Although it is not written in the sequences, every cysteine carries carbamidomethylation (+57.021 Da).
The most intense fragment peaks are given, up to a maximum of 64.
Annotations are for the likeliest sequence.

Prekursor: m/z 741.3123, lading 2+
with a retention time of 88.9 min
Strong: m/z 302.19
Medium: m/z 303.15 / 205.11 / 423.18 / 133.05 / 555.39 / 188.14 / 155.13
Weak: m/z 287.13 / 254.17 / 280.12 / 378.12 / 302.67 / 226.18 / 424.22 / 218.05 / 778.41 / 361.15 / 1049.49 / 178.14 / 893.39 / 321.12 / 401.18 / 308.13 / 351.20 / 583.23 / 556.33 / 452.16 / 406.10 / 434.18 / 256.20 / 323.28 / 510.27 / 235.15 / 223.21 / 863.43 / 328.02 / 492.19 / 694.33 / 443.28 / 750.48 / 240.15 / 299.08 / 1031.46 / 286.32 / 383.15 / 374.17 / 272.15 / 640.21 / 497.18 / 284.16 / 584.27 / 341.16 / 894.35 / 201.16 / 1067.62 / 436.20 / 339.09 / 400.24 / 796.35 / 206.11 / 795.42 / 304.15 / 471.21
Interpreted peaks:
| m/z | ion |
|---|---|
| 205.11 | y1 |
| 302.19 | y2 |
| 401.18 | y3 |
| 555.39 | y5 |
| 218.05 | b2 |
| 378.12 | b3 |
| 188.14 | y1-17 |
| 556.33 | y5 iso1 |
Match: GCCFDSSIPGVPW
Confidence in the match: 0.99
Close rivals: n/a
Precursor error: -1.0 ppm | Matched intensity: 50% | Measured neutral mass: 1480.610 Da | Specificity: one end was not made by the enzyme | Order not shown by the fragments: G1-C2, F4-I8, P9-G10

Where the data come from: Proteins were cut into peptides with trypsin. Fragmentation by HCD. Fragment m/z values are accurate only to about 0.5.